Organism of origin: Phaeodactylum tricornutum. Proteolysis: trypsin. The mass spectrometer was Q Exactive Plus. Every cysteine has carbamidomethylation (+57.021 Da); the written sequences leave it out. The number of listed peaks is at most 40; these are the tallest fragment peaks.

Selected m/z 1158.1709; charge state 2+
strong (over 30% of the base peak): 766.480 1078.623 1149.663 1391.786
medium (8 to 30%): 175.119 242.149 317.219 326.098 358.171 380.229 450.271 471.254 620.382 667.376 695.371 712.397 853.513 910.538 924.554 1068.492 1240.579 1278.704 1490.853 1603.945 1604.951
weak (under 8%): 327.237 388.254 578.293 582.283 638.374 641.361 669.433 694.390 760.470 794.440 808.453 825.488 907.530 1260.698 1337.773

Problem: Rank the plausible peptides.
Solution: ALGINSGVLVLEAPAGSPPALAGLK (99%)

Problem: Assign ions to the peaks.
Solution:
y12 1078.623
y8 766.480
y15 1391.786
y13 1149.663
y14 1278.704
b8-NH3 695.371
y17 isotope 1604.951
y16 1490.853
y17 1603.945
y10 910.538
b8 712.397
b3 242.149
y9 853.513
y3 317.219
b10 924.554
int(NSGV) 358.171
int(PPALA) 450.271
b9 825.488
y14-H2O 1260.698
y4 388.254
y7 669.433
b8-H2O 694.390
b9-NH3 808.453
b10-NH3 907.530

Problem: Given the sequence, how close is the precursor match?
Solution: Calculated m/z: 1158.1703; error: +0.5 ppm.

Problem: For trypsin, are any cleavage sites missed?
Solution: No missed sites.

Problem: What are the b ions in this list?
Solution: b3, b8, b9 and b10.